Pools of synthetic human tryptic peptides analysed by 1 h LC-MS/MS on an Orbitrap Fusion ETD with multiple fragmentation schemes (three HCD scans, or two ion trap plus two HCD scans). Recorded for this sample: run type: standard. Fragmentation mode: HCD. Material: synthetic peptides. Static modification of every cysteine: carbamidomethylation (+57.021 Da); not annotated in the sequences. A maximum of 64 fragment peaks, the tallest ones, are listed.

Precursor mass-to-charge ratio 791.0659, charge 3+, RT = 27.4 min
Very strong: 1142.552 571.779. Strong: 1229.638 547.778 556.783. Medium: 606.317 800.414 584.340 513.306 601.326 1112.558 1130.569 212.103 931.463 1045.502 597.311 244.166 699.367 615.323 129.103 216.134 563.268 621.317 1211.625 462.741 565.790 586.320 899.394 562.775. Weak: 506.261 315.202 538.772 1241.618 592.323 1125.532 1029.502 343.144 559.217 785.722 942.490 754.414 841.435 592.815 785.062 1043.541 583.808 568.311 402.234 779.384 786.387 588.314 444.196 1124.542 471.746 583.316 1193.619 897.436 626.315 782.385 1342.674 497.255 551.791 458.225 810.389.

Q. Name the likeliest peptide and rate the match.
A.
1. VSKSPSPASTSTVPNMTDAPTAPK - 99%

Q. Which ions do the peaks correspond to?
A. 129.103 y1-H2O; 212.103 int(PN); 216.134 int(SK); 244.166 y2; 315.202 b3; 343.144 int(PNM); 402.234 b4; 462.741 b10-H2O^2; 471.746 b10^2; 506.261 b11-H2O^2; 513.306 y5; 556.783 b12-H2O^2; 559.217 int(PNMTD); 562.775 y11-H2O^2; 563.268 y11-NH3^2; 565.790 b12^2; 568.311 b6-H2O; 571.779 y11^2; 584.340 y6; 586.320 b6; 606.317 b13-H2O^2; 615.323 b13^2; 621.317 y12^2; 699.367 y7; 754.414 b8; 785.062 prec-H2O^3; 786.387 b16^2; 800.414 y8; 841.435 b9; 931.463 y9; 942.490 b10; 1045.502 y10; 1112.558 b12-H2O; 1124.542 y11-H2O; 1125.532 y11-NH3; 1130.569 b12; 1142.552 y11; 1211.625 b13-H2O; 1229.638 b13; 1241.618 y12; 1342.674 y13

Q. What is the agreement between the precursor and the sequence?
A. The calculated m/z equals 791.0652; accordingly, the error equals +0.9 ppm.

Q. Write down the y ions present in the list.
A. y2, y5, y6, y7, y8, y9, y10, y11, y12 and y13.

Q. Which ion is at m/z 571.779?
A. m/z 571.779, ion y11^2, the last 11 residues (PNMTDAPTAPK), charge 2+.

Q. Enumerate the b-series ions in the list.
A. b3, b4, b6, b8, b9, b10, b12, b13 and b16.